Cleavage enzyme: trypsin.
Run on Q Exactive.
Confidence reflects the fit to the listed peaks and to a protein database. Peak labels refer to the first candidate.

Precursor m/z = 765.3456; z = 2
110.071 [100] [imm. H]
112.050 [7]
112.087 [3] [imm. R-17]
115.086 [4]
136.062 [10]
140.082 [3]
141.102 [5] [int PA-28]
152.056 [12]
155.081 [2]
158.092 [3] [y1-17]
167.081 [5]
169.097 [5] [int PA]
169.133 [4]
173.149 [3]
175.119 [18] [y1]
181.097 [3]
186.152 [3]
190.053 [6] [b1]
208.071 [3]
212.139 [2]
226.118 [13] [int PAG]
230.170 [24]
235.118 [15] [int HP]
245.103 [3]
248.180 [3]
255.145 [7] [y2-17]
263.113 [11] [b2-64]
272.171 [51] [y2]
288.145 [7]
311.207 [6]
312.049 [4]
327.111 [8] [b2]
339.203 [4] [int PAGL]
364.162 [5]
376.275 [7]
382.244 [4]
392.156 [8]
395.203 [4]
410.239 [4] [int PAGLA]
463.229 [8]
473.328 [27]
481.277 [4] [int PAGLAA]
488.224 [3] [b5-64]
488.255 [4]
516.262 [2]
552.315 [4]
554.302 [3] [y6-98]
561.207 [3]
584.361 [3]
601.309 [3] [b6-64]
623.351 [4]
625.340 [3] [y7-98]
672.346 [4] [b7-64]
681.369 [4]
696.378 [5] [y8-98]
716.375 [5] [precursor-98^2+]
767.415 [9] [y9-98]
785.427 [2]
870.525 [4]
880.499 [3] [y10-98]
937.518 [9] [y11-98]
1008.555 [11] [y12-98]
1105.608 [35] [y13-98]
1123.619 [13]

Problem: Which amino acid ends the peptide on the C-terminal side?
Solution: R = arginine.

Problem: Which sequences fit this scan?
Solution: [Acetyl]-M[Oxidation]HPAGLAAAAAGT[Phospho]PR
Chance of being right: 90%
Could also be: none close

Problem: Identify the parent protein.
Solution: Protein YIF1B (YIF1B, Q5BJH7), residues 1 to 15.

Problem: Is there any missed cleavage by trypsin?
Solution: Missed sites: 0.

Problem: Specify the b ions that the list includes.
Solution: b1 and b2.